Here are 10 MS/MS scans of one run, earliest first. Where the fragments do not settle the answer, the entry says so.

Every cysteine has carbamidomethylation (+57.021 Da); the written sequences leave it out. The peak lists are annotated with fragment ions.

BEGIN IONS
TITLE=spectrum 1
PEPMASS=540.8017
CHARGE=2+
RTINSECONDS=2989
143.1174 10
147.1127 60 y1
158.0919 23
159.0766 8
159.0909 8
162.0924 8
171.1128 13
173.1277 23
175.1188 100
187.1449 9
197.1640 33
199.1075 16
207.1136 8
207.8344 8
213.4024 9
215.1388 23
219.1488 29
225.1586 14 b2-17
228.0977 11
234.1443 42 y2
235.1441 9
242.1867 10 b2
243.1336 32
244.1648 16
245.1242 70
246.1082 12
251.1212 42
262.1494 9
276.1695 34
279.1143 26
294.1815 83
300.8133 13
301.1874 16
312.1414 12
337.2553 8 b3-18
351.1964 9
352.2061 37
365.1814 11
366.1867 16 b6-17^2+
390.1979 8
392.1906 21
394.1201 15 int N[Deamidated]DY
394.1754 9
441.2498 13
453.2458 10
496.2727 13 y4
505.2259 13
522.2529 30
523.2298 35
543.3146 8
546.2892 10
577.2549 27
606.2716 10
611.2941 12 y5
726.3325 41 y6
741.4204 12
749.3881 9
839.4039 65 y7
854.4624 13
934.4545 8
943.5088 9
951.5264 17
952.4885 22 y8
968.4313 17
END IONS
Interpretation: KLIN[Deamidated]DYVSK (high)
Modifications: deamidation on N4 | Explained intensity: 23% | Cleavages seen: 7 of 8 | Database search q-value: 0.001

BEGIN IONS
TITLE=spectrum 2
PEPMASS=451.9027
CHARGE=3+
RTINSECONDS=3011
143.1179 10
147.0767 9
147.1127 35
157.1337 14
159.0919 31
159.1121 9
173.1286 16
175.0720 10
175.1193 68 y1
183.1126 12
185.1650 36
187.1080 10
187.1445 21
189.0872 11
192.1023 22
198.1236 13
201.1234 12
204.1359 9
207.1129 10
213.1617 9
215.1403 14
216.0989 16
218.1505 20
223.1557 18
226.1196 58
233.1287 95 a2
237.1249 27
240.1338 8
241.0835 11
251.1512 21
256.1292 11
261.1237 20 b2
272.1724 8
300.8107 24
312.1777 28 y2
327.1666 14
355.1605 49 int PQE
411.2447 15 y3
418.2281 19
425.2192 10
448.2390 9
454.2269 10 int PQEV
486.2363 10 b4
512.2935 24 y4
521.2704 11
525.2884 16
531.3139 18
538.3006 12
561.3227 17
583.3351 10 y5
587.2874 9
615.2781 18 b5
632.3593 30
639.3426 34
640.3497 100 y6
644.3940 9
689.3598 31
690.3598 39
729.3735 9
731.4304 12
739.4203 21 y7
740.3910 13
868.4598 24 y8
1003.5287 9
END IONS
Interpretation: PYPQEVGATVHR (high)
Modifications: none | Explained intensity: 37% | Cleavages seen: 9 of 11 | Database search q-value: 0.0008

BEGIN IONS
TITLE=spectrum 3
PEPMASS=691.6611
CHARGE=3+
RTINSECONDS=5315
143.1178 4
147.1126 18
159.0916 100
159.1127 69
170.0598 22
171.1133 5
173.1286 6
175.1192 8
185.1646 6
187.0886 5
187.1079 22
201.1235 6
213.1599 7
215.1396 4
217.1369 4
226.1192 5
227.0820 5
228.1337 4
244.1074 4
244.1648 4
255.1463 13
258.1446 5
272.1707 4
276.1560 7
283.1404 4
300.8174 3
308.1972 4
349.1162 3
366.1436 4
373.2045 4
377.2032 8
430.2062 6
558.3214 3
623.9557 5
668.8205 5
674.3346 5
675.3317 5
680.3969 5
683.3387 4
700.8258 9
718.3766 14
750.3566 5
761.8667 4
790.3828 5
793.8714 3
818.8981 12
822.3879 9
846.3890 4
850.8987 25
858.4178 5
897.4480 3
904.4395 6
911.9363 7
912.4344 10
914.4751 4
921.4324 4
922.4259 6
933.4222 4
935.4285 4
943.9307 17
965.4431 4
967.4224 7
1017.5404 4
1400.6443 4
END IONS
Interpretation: not identified

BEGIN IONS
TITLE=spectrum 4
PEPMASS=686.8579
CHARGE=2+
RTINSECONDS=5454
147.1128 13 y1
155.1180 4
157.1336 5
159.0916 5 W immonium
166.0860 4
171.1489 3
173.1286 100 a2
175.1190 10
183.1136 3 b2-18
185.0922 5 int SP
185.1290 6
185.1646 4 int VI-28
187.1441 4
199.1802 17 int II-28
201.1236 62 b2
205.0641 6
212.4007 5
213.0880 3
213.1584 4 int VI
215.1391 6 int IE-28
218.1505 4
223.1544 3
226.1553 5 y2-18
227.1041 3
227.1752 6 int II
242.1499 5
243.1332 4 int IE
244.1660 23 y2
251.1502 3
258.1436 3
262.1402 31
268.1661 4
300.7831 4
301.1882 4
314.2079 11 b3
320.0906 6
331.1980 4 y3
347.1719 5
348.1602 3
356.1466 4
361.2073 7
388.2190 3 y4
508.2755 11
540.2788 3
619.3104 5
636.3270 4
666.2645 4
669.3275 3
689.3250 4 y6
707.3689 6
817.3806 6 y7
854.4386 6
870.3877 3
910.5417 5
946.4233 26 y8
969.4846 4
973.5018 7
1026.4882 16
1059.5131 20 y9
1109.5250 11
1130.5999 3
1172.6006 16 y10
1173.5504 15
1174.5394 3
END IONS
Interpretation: TVIIEQS[Formyl]WGSPK (fairly high)
Modifications: formylation on S7 | Explained intensity: 59% | Cleavages seen: 9 of 11 | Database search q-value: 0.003

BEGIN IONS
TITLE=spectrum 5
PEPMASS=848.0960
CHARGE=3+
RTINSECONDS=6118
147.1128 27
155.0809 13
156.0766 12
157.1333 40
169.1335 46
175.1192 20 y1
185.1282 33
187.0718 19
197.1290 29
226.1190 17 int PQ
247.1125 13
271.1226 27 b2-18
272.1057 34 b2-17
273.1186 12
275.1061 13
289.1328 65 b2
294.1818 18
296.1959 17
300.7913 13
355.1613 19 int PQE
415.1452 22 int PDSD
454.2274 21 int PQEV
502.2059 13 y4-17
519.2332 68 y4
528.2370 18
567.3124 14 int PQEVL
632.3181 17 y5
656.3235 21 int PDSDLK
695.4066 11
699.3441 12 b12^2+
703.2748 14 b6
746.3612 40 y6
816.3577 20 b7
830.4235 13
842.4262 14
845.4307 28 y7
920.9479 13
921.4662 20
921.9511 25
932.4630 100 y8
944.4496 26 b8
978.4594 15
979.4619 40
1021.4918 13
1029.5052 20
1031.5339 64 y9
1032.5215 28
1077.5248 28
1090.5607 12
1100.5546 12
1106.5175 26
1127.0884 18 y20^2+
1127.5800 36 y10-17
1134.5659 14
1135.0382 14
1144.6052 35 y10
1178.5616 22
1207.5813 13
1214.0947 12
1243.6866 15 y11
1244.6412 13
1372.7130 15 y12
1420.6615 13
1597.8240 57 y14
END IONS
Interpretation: KCPDSDLKPQEVLVSVNIPCSR selected as M+1 (high)
Modifications: only the fixed ones | Explained intensity: 54% | Cleavages seen: 14 of 21 | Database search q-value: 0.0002 | Protein's organism: Rattus norvegicus

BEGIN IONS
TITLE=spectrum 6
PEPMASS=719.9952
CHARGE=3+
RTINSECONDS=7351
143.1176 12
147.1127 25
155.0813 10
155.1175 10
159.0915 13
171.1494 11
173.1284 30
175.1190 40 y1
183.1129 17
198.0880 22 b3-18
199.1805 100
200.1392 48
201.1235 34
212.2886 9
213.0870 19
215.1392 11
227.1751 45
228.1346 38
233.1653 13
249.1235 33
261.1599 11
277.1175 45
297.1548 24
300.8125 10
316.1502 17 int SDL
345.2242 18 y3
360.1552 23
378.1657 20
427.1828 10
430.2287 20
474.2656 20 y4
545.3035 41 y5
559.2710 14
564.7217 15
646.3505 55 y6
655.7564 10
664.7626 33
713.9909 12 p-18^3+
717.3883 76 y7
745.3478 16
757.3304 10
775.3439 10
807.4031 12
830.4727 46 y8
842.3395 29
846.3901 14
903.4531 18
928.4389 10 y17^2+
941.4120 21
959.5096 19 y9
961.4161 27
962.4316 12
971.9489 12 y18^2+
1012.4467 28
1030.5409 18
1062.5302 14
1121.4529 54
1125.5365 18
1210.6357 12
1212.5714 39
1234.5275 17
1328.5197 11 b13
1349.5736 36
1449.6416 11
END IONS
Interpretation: GSASSDLELTEAELATAEAVR with a calcium ion in place of two protons (+37.947 Da) (unlocalised) (fairly high)

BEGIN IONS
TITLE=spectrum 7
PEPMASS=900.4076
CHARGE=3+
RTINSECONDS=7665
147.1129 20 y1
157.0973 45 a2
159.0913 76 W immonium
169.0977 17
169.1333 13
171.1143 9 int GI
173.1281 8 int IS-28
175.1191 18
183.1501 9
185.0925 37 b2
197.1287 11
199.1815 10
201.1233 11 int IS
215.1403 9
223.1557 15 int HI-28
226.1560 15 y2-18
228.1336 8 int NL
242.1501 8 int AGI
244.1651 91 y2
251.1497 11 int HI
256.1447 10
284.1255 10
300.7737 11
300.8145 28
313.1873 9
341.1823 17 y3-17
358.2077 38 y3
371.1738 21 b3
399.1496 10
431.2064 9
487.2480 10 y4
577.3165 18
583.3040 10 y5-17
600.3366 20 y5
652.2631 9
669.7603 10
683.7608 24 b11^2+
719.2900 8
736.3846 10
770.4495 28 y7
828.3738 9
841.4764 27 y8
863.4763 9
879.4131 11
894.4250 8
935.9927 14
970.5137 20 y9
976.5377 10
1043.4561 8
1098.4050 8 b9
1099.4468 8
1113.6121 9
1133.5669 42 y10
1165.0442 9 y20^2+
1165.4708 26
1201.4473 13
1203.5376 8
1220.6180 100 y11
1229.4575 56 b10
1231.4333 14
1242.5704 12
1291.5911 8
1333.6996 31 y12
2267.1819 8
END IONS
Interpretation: SPWSM[Oxidation]DENLMHISYEAGILENPK with a sodium ion in place of a proton (+21.982 Da) (unlocalised) (medium); SPWSMDENLM[Oxidation]HISYEAGILENPK, carrying a sodium ion in place of a proton (+21.982 Da) at an undetermined site (very low)
These differ only in where the modification sits.
Protein's organism: Rattus norvegicus

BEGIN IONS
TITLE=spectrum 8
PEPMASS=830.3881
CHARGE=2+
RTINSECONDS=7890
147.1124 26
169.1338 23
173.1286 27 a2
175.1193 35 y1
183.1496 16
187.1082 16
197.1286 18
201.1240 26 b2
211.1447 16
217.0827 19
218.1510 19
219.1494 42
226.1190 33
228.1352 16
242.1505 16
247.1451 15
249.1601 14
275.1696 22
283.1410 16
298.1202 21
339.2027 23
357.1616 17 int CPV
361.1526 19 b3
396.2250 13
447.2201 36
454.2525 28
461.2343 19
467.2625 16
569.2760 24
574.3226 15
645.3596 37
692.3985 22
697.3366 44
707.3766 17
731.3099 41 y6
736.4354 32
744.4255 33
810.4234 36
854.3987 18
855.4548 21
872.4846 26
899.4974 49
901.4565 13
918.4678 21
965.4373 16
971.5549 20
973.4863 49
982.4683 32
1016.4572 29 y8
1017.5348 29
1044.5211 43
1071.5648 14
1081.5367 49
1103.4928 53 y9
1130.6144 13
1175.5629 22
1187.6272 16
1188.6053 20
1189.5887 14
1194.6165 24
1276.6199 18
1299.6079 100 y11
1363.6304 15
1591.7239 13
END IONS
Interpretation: SLCPVSWVSAWD[Dehydrated]DR (very low); SLCPVSWVSAWDD[Dehydrated]R (very low); SLCPVSWVS[Dehydrated]AWDDR (very low)
These differ only in where the modification sits.

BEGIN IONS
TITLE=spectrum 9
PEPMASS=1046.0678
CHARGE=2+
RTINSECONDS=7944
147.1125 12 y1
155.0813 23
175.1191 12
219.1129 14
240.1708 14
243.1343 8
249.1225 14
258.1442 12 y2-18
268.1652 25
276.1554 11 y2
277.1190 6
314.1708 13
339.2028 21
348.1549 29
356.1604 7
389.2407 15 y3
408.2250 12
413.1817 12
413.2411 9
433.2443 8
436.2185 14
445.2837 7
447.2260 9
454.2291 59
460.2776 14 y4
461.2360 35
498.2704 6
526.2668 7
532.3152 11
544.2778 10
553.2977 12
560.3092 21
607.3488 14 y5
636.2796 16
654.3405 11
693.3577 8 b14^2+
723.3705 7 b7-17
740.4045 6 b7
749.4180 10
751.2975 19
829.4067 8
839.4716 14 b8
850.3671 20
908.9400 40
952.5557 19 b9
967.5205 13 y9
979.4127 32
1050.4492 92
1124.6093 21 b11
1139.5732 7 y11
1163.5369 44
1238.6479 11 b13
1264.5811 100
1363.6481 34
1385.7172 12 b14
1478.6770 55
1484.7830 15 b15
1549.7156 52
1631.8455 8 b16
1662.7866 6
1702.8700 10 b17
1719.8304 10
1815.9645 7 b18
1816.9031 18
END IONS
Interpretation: RLNAGEVVIGDGGFVFALEK (high)
Modifications: none | Explained intensity: 19% | Cleavages seen: 11 of 19 | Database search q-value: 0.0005

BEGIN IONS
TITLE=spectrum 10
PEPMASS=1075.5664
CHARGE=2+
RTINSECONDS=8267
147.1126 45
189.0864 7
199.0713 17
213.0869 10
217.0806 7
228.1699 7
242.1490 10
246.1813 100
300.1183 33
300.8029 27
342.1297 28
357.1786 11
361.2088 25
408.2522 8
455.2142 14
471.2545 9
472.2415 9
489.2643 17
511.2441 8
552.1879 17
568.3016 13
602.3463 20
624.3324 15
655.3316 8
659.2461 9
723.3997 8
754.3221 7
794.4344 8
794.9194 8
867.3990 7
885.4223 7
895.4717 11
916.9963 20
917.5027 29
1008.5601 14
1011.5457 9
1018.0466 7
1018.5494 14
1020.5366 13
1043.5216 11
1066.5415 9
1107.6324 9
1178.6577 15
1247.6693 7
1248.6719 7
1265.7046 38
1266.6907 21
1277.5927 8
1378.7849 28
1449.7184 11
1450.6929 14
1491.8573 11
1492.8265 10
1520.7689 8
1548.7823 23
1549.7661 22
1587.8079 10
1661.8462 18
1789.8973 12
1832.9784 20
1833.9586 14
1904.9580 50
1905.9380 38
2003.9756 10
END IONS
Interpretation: none found

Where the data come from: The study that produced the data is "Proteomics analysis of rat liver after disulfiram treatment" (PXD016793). The sample comes from Rattus norvegicus. The sample: strain: Sprague-Dawley; material: liver; treatment: disulfiram; dose: 100 mg/kg body weight; medium: standard diet; time: 12 weeks. Enzyme used for proteolysis: trypsin. Fragmentation was carried out by HCD, with Q Exactive as the instrument.